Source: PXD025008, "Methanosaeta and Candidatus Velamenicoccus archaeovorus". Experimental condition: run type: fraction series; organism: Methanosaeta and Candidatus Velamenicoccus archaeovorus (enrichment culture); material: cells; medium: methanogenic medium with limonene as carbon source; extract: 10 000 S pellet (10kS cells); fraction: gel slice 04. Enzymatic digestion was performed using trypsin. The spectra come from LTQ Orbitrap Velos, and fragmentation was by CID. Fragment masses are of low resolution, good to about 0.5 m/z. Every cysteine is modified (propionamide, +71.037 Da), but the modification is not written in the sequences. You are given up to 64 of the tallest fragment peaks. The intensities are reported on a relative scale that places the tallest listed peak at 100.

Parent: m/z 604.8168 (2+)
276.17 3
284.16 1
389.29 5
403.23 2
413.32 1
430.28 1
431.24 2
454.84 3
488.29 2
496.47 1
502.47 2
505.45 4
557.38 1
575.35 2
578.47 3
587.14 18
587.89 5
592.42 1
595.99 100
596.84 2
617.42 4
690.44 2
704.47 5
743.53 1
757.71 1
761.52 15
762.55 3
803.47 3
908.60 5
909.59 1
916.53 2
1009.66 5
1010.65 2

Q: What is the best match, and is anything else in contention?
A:
- QATFGSDIITR [99%]

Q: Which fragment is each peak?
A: 276.17 y2 | 389.29 y3 | 454.84 y8²⁺ | 502.47 y4 | 595.99 parent-H2O²⁺ | 617.42 y5 | 704.47 y6 | 761.52 y7 | 762.55 y7 iso1 | 803.47 b8-NH3 | 908.60 y8 | 909.59 y8 iso1 | 1009.66 y9 | 1010.65 y9 iso1

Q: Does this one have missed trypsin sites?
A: None were missed.

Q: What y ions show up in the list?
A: y2, y3, y4, y5, y6, y7, y8 and y9.